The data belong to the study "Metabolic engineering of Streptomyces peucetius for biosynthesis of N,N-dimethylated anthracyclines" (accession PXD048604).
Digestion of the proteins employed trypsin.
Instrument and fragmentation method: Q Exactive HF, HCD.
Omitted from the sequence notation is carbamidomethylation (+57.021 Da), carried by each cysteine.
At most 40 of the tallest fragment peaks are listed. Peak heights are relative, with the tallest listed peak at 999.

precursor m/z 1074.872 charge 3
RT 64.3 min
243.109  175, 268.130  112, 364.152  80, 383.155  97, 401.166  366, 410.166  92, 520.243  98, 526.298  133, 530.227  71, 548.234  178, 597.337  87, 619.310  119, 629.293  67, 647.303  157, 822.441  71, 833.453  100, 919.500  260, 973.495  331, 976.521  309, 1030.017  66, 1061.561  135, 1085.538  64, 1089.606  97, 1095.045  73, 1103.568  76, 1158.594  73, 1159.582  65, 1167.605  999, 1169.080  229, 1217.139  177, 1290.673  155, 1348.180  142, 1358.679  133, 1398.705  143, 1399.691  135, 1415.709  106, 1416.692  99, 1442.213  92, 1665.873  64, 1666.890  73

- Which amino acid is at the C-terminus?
  K, lysine.

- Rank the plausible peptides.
  AGNPSTDFVPDEIVDRFCLLGPPQAHIEK [secure]

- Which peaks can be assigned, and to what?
  243.109 -> b3; 364.152 -> internal-TDF; 401.166 -> internal-PSTD; 410.166 -> b5-NH3; 526.298 -> y4; 548.234 -> internal-PSTDF; 597.337 -> y5; 647.303 -> internal-PSTDFV; 822.441 -> y7; 833.453 -> y14 2+; 919.500 -> y8; 976.521 -> y9; 1061.561 -> y18 2+; 1089.606 -> y10; 1158.594 -> y20-H2O 2+; 1167.605 -> y20 2+; 1217.139 -> y21 2+; 1290.673 -> y22 2+; 1348.180 -> y23 2+; 1398.705 -> y24 2+; 1442.213 -> y25 2+; 1665.873 -> y14; 1666.890 -> y14 isotope

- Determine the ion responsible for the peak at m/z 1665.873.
  m/z 1665.873 = y14; the last 14 residues (RFCLLGPPQAHIEK), charge 1+.

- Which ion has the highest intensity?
  m/z 1167.605 is labelled y20 2+, which refers to the last 20 residues (PDEIVDRFCLLGPPQAHIEK), charge 2+.

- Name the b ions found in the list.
  b3.

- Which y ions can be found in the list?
  y4, y5, y7, y8, y9, y10, y14, y18, y20, y21, y22, y23, y24 and y25.